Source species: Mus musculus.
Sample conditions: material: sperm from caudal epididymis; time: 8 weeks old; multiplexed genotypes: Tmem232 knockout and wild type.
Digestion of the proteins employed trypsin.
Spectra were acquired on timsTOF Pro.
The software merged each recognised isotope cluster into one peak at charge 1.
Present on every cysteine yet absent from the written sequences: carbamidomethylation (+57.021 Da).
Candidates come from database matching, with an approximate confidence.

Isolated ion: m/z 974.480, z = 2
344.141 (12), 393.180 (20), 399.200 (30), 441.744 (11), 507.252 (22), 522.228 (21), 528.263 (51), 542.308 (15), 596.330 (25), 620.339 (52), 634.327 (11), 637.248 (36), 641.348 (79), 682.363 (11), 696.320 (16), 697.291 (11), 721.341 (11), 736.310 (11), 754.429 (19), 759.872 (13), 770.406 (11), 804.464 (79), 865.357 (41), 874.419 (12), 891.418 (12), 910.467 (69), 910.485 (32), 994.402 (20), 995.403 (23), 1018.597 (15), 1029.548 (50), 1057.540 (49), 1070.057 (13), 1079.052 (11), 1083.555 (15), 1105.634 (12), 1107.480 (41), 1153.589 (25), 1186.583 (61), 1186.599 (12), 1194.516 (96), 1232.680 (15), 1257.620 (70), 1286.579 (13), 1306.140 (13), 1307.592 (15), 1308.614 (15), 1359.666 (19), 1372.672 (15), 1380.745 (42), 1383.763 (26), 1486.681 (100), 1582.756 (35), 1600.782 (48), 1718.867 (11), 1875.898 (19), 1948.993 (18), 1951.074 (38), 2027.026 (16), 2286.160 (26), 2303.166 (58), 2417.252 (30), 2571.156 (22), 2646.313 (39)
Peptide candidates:
1. ALVEDIISLEEVDEDMK (very strong, 99%)
Elemental formula: C83H138N18O33S
Calculated mass: 1946.9394 Da
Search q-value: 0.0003
Source protein: Ribosome-recycling factor, mitochondrial (Mrrf, Q9D6S7)
Residues: 77-93
Neutral mass: 1946.945 Da
Fragment assignments: 393.180 = y(3), 522.228 = y(4), 637.248 = y(5), 736.310 = y(6), 865.357 = y(7), 994.402 = y(8), 1107.480 = y(9), 1194.516 = y(10), 1307.592 = y(11), 528.263 = b(5), 641.348 = b(6), 754.429 = b(7), 344.141 = VED internal, 995.403 = y(8) iso1